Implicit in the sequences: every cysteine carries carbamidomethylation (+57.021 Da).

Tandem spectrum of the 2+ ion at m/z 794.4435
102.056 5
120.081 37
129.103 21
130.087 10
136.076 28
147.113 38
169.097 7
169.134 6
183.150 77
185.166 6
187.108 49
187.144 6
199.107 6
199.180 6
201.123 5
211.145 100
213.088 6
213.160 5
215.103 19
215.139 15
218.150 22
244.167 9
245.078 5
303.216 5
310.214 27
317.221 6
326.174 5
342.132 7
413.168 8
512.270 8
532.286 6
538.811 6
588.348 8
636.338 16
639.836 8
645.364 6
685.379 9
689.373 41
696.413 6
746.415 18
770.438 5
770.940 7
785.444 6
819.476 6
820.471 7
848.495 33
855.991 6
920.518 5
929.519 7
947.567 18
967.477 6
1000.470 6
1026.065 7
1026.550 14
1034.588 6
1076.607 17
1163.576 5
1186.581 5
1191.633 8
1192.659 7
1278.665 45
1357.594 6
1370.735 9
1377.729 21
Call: PLVSDEVFIRDVAK [99%]
PTMs: none | Elemental formula: C72H118N18O22 | Monoisotopic mass: 1586.8668 Da | Bond coverage: 10 of 13 | Source protein: Glycogen phosphorylase, brain form (PYGB, P11216) | Protein's organism: Homo sapiens | Neutral mass: 1586.872 Da
Assignments: E immonium at 102.056, F immonium at 120.081, y1-H2O at 129.103, y1-NH3 at 130.087, y1 at 147.113, int VS-H2O at 169.097, a2 at 183.150, int LV-CO at 185.166, int VS at 187.108, y2-NH3 at 201.123, b2 at 211.145, int LV at 213.160, int DV at 215.103, y2 at 218.150, int DE at 245.078, b3 at 310.214, y3 at 317.221, b5 at 512.270, int FIRD at 532.286, y9²⁺ at 538.811, y5 at 588.348, b11²⁺ at 636.338, y11²⁺ at 639.836, y12²⁺ at 689.373, precursor-H2O²⁺ at 785.444, y7 at 848.495, y8 at 947.567, y9 at 1076.607, y10 at 1191.633, y11 at 1278.665, b12 at 1370.735, y12 at 1377.729

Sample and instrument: Species of origin: Homo sapiens. The sample: material: colorectal tissue, microdissected cells (FFPE); clinical group: cancer. Fragment ions were generated by HCD.